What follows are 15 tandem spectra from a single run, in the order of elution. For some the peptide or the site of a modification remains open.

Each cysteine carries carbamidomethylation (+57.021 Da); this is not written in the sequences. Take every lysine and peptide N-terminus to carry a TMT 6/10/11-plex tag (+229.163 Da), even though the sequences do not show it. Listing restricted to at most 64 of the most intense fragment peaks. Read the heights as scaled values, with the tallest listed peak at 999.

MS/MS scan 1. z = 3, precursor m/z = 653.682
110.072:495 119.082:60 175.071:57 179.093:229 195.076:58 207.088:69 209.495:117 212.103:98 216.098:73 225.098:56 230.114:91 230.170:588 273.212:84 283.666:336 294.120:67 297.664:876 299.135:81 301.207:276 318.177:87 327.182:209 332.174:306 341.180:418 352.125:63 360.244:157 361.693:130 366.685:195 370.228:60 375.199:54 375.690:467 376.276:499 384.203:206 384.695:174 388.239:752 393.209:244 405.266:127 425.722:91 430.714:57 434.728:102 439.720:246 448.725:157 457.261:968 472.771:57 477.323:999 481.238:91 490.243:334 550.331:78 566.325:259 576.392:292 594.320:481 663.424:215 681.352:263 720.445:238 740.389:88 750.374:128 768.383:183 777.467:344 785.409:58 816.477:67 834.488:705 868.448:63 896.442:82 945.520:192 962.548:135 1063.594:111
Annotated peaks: 376.276 y1, 477.323 y2, 576.392 y3, 663.424 y4, 720.445 y5, 777.467 y6, 834.488 y7, 962.548 y8, 1063.594 y9, 301.207 b1, 388.239 b2, 457.261 b3, 594.320 b4, 297.664 b4^2, 681.352 b5, 341.180 b5^2, 768.383 b6, 384.695 b6^2, 896.442 b7, 448.725 b7^2, 816.477 y7-H2O, 945.520 y8-NH3, 472.771 y8-H2O^2, 370.228 b2-H2O, 332.174 b5-H2O^2, 750.374 b6-H2O, 375.690 b6-H2O^2, 439.720 b7-H2O^2, 490.243 b8-H2O^2, 273.212 a1, 360.244 a2, 566.325 a4, 740.389 a6, 868.448 a7, 175.071 int SS, 179.093 int S[-18.0106]H-CO, 207.088 int S[-18.0106]H, 212.103 int QT-H2O, 216.098 int SQ, 225.098 int HS, 230.114 int QT, 294.120 int SS[-18.0106]H, 110.072 immonium H, 230.170 intact tag
What it could be:
1. ASS[-18.0106]HSSQTQGGGSVTK (65%)
2. AS[-18.0106]SHSSQTQGGGSVTK (20%)
Too few site-determining ions to place the modification firmly.
From protein: Prelamin-A/C (LMNA, P02545)

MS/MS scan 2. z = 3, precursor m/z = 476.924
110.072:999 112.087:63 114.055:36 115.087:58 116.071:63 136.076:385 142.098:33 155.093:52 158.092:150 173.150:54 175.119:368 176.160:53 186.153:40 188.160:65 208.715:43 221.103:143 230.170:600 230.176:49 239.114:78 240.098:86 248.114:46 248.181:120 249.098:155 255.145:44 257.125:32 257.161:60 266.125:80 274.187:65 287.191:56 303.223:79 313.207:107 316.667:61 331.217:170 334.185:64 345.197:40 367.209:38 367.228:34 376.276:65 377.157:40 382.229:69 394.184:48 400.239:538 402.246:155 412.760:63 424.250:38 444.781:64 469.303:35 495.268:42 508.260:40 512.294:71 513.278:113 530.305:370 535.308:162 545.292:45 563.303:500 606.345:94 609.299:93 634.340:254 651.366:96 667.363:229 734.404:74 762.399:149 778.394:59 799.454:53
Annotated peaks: 175.119 y1, 274.187 y2, 402.246 y3, 530.305 y4, 667.363 y5, 334.185 y5^2, 331.217 b1, 400.239 b2, 563.303 b3, 634.340 b4, 762.399 b5, 158.092 y1-NH3, 257.161 y2-NH3, 512.294 y4-H2O, 513.278 y4-NH3, 778.394 y6-NH3, 382.229 b2-H2O, 545.292 b3-H2O, 303.223 a1, 535.308 a3, 606.345 a4, 734.404 a5, 257.125 int QQ, 266.125 int QH, 394.184 int QHQ, 110.072 immonium H, 112.087 immonium R-NH3, 136.076 immonium Y, 230.170 intact tag
What it could be:
1. TS[-18.0106]YAQHQQVR (85%)
Calculated monoisotopic mass: 1427.7473 Da; Explained intensity: 73%; From protein: Small ribosomal subunit protein eS1 (RPS3A, P61247)

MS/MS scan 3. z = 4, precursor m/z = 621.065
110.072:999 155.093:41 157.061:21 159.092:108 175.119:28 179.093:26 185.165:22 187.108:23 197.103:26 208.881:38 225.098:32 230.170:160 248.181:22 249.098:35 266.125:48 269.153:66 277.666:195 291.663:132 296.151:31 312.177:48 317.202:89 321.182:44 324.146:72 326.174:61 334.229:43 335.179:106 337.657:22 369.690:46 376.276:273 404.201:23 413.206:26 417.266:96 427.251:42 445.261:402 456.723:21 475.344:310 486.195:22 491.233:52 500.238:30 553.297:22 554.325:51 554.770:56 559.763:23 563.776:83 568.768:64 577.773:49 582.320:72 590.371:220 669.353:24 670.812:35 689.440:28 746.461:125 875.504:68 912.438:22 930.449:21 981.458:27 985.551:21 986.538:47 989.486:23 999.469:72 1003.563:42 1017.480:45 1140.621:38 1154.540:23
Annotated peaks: 376.276 y1, 475.344 y2, 590.371 y3, 689.440 y4, 746.461 y5, 875.504 y6, 1003.563 y7, 1140.621 y8, 317.202 b1, 445.261 b2, 582.320 b3, 291.663 b3^2, 669.353 b4, 335.179 b4^2, 930.449 b7, 1017.480 b8, 1154.540 b9, 577.773 b9^2, 670.812 b10^2, 985.551 y7-H2O, 986.538 y7-NH3, 427.251 b2-H2O, 326.174 b4-H2O^2, 369.690 b5-H2O^2, 413.206 b6-H2O^2, 912.438 b7-H2O, 456.723 b7-H2O^2, 999.469 b8-H2O, 500.238 b8-H2O^2, 568.768 b9-H2O^2, 417.266 a2, 554.325 a3, 989.486 a8, 197.103 int HS-CO, 225.098 int HS, 266.125 int QH, 296.151 int HW-CO, 324.146 int HW, 110.072 immonium H, 159.092 immonium W, 230.170 intact tag
What it could be:
1. SQHSSSSSHWHQEGVDVK picked at isotope +1 (99%)
Calculated monoisotopic mass: 2479.2246 Da; Explained intensity: 81%; From protein: Endoplasmic reticulum aminopeptidase 1 (ERAP1, Q9NZ08)

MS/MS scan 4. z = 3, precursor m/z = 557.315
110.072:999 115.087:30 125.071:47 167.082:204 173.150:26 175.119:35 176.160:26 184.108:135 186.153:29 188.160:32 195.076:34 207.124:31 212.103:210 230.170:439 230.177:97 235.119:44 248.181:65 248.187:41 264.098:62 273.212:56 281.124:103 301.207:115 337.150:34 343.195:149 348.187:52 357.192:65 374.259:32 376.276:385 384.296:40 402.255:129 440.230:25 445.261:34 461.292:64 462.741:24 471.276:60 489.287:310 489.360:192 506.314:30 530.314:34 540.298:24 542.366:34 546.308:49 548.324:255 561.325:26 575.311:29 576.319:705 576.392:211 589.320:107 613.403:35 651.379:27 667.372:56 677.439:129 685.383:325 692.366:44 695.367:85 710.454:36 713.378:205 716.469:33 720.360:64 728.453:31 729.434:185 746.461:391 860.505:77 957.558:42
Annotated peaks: 376.276 y1, 489.360 y2, 576.392 y3, 677.439 y4, 746.461 y5, 860.505 y6, 957.558 y7, 301.207 b1, 402.255 b2, 489.287 b3, 576.319 b4, 713.378 b5, 357.192 b5^2, 462.741 b7^2, 728.453 y5-H2O, 729.434 y5-NH3, 471.276 b3-H2O, 695.367 b5-H2O, 348.187 b5-H2O^2, 273.212 a1, 374.259 a2, 461.292 a3, 548.324 a4, 685.383 a5, 184.108 int PN-CO, 207.124 int HP-CO, 212.103 int PN, 235.119 int HP, 281.124 int PNS[-18.0106], 110.072 immonium H, 230.170 intact tag
What it could be:
1. ATSSHPNS[-18.0106]TSLK (90%)
Calculated monoisotopic mass: 1668.9201 Da; Explained intensity: 79%; From protein: E3 ubiquitin/ISG15 ligase TRIM25 (TRIM25, Q14258)

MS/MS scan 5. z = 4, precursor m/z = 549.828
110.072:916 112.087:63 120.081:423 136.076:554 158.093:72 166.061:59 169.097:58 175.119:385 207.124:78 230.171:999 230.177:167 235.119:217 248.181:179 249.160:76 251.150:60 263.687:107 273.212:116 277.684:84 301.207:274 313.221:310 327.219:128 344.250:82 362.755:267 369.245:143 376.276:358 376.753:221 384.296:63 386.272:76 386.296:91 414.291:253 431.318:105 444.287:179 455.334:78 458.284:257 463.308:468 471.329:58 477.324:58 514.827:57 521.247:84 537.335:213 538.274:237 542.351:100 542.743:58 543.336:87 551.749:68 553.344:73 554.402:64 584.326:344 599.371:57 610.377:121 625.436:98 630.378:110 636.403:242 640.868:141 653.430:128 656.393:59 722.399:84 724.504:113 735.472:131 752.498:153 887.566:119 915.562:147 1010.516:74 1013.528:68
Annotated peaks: 175.119 y1, 538.274 y4, 584.326 y9^2, 640.868 y10^2, 722.399 y11^2, 386.272 b1, 277.684 b3^2, 653.430 b4, 327.219 b4^2, 752.498 b5, 376.753 b5^2, 915.562 b6, 458.284 b6^2, 514.827 b7^2, 543.336 b8^2, 553.344 b12^3, 158.093 y1-NH3, 521.247 y4-NH3, 537.335 b3-NH3, 636.403 b4-NH3, 735.472 b5-NH3, 455.334 a2, 625.436 a4, 724.504 a5, 887.566 a6, 169.097 int PA, 207.124 int PH-CO, 235.119 int PH, 110.072 immonium H, 112.087 immonium R-NH3, 136.076 immonium Y, 230.171 intact tag
What it could be:
1. RPAVVYIGSAGKPHER picked at isotope +1 (99%)
Calculated monoisotopic mass: 2194.2741 Da; Explained intensity: 59%; From protein: Probable ATP-dependent RNA helicase DDX23 (DDX23, Q9BUQ8)

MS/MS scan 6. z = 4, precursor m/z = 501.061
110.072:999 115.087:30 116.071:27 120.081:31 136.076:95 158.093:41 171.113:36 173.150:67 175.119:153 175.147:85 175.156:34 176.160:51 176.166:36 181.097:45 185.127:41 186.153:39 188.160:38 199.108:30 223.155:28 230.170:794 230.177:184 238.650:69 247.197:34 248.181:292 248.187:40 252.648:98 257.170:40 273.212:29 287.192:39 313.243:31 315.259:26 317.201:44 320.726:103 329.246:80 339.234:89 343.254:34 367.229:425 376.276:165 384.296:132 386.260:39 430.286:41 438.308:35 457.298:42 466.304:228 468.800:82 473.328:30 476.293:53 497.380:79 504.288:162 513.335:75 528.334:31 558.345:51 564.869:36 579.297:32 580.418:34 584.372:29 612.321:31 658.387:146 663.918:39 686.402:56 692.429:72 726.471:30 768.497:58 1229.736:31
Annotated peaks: 175.119 y1, 658.387 y6, 564.869 y8^2, 663.918 y10^2, 692.429 y11^2, 367.229 b1, 504.288 b2, 252.648 b2^2, 158.093 y1-NH3, 339.234 a1, 476.293 a2, 110.072 immonium H, 230.170 intact tag
What it could be:
1. HHLGPTLKPTLATR picked at isotope +1 (99%)
Calculated monoisotopic mass: 1999.2097 Da; Explained intensity: 50%; From protein: Methyl-CpG-binding domain protein 1 (MBD1, Q9UIS9)

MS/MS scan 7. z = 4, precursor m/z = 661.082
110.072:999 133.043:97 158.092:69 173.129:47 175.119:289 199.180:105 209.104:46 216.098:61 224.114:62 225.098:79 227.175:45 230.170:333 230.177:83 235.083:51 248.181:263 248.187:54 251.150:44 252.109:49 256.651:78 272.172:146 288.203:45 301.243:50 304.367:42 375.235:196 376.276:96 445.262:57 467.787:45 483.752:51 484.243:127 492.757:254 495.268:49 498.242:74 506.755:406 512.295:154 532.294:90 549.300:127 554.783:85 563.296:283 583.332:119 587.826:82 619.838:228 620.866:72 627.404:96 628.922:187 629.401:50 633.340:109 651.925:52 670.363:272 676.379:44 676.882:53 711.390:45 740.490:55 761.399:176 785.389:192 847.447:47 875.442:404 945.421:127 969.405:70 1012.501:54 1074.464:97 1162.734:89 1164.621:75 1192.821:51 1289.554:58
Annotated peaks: 175.119 y1, 288.203 y2, 375.235 y3, 512.295 y4, 256.651 y4^2, 583.332 y5, 670.363 y6, 785.389 y7, 945.421 y8, 1074.464 y9, 1289.554 y11, 445.262 b2, 532.294 b3, 633.340 b4, 761.399 b5, 875.442 b6, 1012.501 b7, 506.755 b7^2, 563.296 b8^2, 619.838 b9^2, 676.379 b10^2, 158.092 y1-NH3, 495.268 y4-NH3, 498.242 b7-NH3^2, 554.783 b8-NH3^2, 847.447 a6, 199.180 int LL-CO, 209.104 int AH, 216.098 int SQ, 224.114 int NH-CO, 225.098 int HS, 227.175 int LL, 251.150 int HL, 252.109 int NH, 110.072 immonium H, 133.043 immonium C(cam), 230.170 intact tag, 676.882 b10^2 isotope
What it could be:
1. TNSTQNHLLLSQECDSAHSLR picked at isotope +1 (99%)
Calculated monoisotopic mass: 2639.2925 Da; Explained intensity: 71%; From protein: A-kinase anchor protein 10, mitochondrial (AKAP10, O43572)

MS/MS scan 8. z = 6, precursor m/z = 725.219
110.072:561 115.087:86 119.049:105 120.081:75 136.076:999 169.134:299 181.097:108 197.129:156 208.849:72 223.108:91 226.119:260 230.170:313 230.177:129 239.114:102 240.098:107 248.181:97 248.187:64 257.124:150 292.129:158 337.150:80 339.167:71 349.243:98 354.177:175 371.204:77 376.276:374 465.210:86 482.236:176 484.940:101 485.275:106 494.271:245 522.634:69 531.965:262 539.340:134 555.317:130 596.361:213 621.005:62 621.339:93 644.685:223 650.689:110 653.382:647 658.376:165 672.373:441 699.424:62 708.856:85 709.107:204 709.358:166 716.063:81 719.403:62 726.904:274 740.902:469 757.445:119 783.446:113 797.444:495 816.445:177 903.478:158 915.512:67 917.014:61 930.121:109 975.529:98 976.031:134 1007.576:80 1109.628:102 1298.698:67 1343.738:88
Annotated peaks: 376.276 y1, 539.340 y2, 596.361 y3, 653.382 y4, 816.445 y5, 903.478 y6, 1298.698 y10, 1109.628 b7, 555.317 b7^2, 1343.738 b9, 672.373 b9^2, 740.902 b10^2, 494.271 b10^3, 797.444 b11^2, 531.965 b11^3, 975.529 b15^2, 650.689 b15^3, 716.063 b17^3, 169.134 int PV-CO, 197.129 int PV, 226.119 int QP, 257.124 int QQ, 292.129 int YQ, 354.177 int QQP, 482.236 int QQQP, 110.072 immonium H, 136.076 immonium Y, 230.170 intact tag, 976.031 b15^2 isotope
What it could be:
1. RPLEQQQPHHIPTSAPVYQQPQQQPVAQSYGGYK picked at isotope +2 (90%)
Calculated monoisotopic mass: 4343.2605 Da; Explained intensity: 68%; From protein: LIM and SH3 domain protein 1 (LASP1, Q14847)

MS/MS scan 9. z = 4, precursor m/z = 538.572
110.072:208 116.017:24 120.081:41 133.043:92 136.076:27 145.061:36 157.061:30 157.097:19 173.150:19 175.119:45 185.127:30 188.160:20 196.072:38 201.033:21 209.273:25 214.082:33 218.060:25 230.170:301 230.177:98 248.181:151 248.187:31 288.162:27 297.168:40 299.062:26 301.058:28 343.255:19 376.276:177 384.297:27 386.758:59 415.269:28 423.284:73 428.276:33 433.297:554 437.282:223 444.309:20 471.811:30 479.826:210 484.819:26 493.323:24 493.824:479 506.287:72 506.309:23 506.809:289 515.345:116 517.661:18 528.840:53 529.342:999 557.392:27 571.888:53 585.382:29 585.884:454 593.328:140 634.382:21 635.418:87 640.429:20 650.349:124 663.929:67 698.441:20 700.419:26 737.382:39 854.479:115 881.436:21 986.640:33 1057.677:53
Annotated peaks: 376.276 y1, 433.297 y2, 593.328 y3, 297.168 y3^2, 650.349 y4, 737.382 y5, 881.436 y7, 386.758 b3^2, 437.282 b4^2, 986.640 b5, 493.824 b5^2, 1057.677 b6, 529.342 b6^2, 585.884 b7^2, 635.418 b8^2, 663.929 b9^2, 428.276 b4-H2O^2, 484.819 b5-H2O^2, 698.441 b10-H2O^2, 145.061 int GS, 157.097 int VG, 185.127 int LA, 218.060 int GC, 133.043 immonium C(cam), 230.170 intact tag
What it could be:
1. KGQTLALVGSSGCGK picked at isotope +1 (99%)
Calculated monoisotopic mass: 2149.2498 Da; Explained intensity: 65%

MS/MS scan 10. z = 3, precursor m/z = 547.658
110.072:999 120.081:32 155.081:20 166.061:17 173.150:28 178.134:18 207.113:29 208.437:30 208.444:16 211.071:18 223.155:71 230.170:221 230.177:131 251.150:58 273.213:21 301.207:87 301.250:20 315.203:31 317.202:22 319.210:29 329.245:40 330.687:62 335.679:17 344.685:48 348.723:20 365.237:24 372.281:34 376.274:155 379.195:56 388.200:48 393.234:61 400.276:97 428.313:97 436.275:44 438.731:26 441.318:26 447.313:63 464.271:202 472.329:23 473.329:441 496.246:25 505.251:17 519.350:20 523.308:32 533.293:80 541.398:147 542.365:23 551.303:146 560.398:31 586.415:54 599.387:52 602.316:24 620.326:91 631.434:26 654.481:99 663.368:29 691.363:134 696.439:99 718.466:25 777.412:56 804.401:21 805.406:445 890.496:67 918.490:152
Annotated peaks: 376.274 y1, 473.329 y2, 586.415 y3, 393.234 b1, 464.271 b2, 551.303 b3, 620.326 b4, 691.363 b5, 805.406 b6, 918.490 b7, 533.293 b3-H2O, 602.316 b4-H2O, 365.237 a1, 436.275 a2, 523.308 a3, 663.368 a5, 777.412 a6, 890.496 a7, 223.155 int LH-CO, 251.150 int LH, 110.072 immonium H, 230.170 intact tag
What it could be:
1. YASS[-18.0106]ANLHLPK (80%)
2. YAS[-18.0106]SANLHLPK (10%)
Too few site-determining ions to place the modification firmly.
From protein: Alpha-1-antiproteinase (SERPINA1, P34955)

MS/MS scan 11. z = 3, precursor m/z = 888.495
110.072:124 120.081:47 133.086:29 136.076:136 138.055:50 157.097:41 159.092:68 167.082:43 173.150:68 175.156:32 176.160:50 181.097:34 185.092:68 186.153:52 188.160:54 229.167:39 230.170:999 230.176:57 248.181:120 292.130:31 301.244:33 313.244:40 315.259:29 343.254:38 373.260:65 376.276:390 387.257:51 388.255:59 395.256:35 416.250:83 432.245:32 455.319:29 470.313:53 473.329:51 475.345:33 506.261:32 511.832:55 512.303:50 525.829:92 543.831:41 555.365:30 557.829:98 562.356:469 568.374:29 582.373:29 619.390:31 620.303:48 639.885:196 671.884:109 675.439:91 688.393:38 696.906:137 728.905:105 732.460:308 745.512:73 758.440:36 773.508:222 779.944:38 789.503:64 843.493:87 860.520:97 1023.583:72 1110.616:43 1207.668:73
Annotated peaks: 376.276 y1, 562.356 y2, 675.439 y3, 732.460 y4, 860.520 y5, 1023.583 y6, 1110.616 y7, 1207.668 y8, 416.250 b1, 773.508 b2, 387.257 b2^2, 557.829 b5^2, 671.884 b7^2, 728.905 b8^2, 843.493 y5-NH3, 388.255 a1, 745.512 a2, 157.097 int PS-CO, 167.082 int PS-H2O, 185.092 int PS, 292.130 int YQ, 455.319 int KP, 136.076 immonium Y, 159.092 immonium W, 230.170 intact tag
What it could be:
1. WKPPM[+15.9949]IDNPSYQGIWK (98%)
Calculated monoisotopic mass: 2662.4550 Da; Explained intensity: 65%; From protein: Calnexin (CANX, P27824)

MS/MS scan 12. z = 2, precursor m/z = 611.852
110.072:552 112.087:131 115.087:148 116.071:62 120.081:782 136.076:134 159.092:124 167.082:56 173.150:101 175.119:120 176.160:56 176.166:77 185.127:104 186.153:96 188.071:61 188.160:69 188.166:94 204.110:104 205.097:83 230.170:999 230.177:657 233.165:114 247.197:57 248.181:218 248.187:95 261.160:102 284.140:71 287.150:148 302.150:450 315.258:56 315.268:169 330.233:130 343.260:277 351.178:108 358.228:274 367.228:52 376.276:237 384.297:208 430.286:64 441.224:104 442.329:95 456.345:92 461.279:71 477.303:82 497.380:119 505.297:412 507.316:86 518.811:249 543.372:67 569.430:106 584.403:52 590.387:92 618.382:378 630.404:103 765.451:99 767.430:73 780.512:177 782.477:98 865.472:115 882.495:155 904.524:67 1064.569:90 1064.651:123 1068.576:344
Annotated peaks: 205.097 y1, 302.150 y2, 865.472 y6, 358.228 b1, 505.297 b2, 618.382 b3, 765.451 b4, 461.279 b5^2, 284.140 y2-H2O, 441.224 y3-NH3, 904.524 b5-NH3, 330.233 a1, 477.303 a2, 590.387 a3, 112.087 immonium R-NH3, 120.081 immonium F, 159.092 immonium W, 230.170 intact tag
What it could be:
1. QFLFRPW (99%)
Calculated monoisotopic mass: 1221.6862 Da; Explained intensity: 41%; From protein: Ubiquitin-like modifier-activating enzyme 1 (UBA1, P22314); Peptide ends: one end was not made by the enzyme

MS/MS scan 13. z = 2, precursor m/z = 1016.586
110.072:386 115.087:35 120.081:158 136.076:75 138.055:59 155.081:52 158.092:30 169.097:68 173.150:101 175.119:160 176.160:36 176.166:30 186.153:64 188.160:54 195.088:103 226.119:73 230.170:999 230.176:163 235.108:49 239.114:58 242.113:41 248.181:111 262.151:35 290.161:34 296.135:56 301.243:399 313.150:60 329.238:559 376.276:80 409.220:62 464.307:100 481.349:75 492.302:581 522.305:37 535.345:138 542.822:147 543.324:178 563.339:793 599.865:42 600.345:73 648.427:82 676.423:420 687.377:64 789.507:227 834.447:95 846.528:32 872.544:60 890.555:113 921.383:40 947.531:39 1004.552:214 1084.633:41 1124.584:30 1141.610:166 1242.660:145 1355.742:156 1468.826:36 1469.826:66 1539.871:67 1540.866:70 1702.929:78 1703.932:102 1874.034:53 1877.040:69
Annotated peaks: 175.119 y1, 262.151 y2, 543.324 y5, 600.345 y6, 687.377 y7, 834.447 y8, 947.531 y9, 1004.552 y10, 1141.610 y11, 1242.660 y12, 1355.742 y13, 1468.826 y14, 1539.871 y15, 1702.929 y16, 329.238 b1, 492.302 b2, 563.339 b3, 676.423 b4, 789.507 b5, 890.555 b6, 1084.633 b8, 542.822 b8^2, 158.092 y1-NH3, 1124.584 y11-NH3, 872.544 b6-H2O, 301.243 a1, 464.307 a2, 535.345 a3, 648.427 a4, 155.081 int GP, 169.097 int PA, 195.088 int HG, 226.119 int GPA, 235.108 int YA, 239.114 int TH, 242.113 int SGP, 296.135 int THG, 313.150 int SGPA, 409.220 int LTHG, 110.072 immonium H, 120.081 immonium F, 136.076 immonium Y, 230.170 intact tag, 1469.826 y14 isotope, 1540.866 y15 isotope, 1703.932 y16 isotope
What it could be:
1. VYAILTHGIFSGPAISR picked at isotope +1 (99%)
Calculated monoisotopic mass: 2030.1516 Da; Explained intensity: 87%

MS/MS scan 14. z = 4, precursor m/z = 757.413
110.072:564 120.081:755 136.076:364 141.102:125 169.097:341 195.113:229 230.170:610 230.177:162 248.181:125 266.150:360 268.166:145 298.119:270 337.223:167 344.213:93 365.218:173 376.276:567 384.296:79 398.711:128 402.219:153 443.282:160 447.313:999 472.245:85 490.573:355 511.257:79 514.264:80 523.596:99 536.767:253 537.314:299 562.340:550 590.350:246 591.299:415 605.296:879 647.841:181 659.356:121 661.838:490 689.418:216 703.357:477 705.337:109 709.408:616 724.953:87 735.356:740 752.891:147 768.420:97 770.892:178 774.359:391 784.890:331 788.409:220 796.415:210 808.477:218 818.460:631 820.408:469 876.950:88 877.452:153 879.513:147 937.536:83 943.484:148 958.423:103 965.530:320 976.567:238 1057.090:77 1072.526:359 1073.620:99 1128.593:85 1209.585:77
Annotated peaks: 376.276 y1, 447.313 y2, 562.340 y3, 709.408 y4, 808.477 y5, 879.513 y6, 976.567 y7, 1073.620 y8, 537.314 y8^2, 402.219 b2, 659.356 b5, 796.415 b6, 398.711 b6^2, 943.484 b7, 472.245 b7^2, 1072.526 b8, 536.767 b8^2, 1209.585 b9, 605.296 b9^2, 661.838 b10^2, 735.356 b11^2, 490.573 b11^3, 784.890 b12^2, 523.596 b12^3, 820.408 b13^2, 876.950 b14^2, 768.420 a6, 141.102 int PA-CO, 169.097 int PA, 195.113 int PP, 266.150 int PPA, 268.166 int PAV, 365.218 int PPAV, 110.072 immonium H, 120.081 immonium F, 230.170 intact tag, 877.452 b14^2 isotope
What it could be:
1. GDLSGHFEHLM[+15.9949]VALVTPPAVFDAK picked at isotope +1 (99%)
Calculated monoisotopic mass: 3024.6149 Da; Explained intensity: 69%; From protein: Annexin A3 (ANXA3, P12429)

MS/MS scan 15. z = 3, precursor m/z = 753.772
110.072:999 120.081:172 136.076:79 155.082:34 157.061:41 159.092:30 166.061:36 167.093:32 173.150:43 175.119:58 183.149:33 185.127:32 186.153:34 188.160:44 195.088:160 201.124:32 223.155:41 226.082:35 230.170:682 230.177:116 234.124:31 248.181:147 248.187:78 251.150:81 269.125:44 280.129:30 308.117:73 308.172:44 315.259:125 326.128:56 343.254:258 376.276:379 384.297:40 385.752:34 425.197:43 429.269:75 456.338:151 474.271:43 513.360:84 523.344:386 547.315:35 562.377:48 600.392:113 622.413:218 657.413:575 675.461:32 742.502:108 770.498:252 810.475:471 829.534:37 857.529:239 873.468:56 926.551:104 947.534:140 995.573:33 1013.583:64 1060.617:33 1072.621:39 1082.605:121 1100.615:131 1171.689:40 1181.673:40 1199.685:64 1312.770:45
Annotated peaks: 376.276 y1, 523.344 y2, 622.413 y3, 810.475 y5, 947.534 y6, 474.271 y6^2, 1060.617 y7, 343.254 b1, 456.338 b2, 513.360 b3, 600.392 b4, 657.413 b5, 770.498 b6, 857.529 b7, 926.551 b8, 1013.583 b9, 1100.615 b10, 1199.685 b11, 1312.770 b12, 995.573 b9-H2O, 1082.605 b10-H2O, 1181.673 b11-H2O, 315.259 a1, 742.502 a6, 829.534 a7, 1072.621 a10, 1171.689 a11, 157.061 int SS[-18.0106], 167.093 int HG-CO, 195.088 int HG, 201.124 int IS, 223.155 int LH-CO, 251.150 int LH, 308.172 int LHG, 326.128 int HGM, 425.197 int HGMV, 110.072 immonium H, 120.081 immonium F, 230.170 intact tag
What it could be:
1. ILGSGISS[-18.0106]SSVLHGMVFK (55%)
2. ILGSGISSS[-18.0106]SVLHGMVFK (30%)
Too few site-determining ions to place the modification firmly.
From protein: T-complex protein 1 subunit theta (CCT8, P50990)

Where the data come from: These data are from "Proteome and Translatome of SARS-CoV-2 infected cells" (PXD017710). Organism(s): Homo sapiens. Conditions of this sample: run type: fraction series; material: cells; fraction: 8. The digest was prepared with trypsin. The fragmentation method was HCD, and the measurements were made on Q Exactive HF.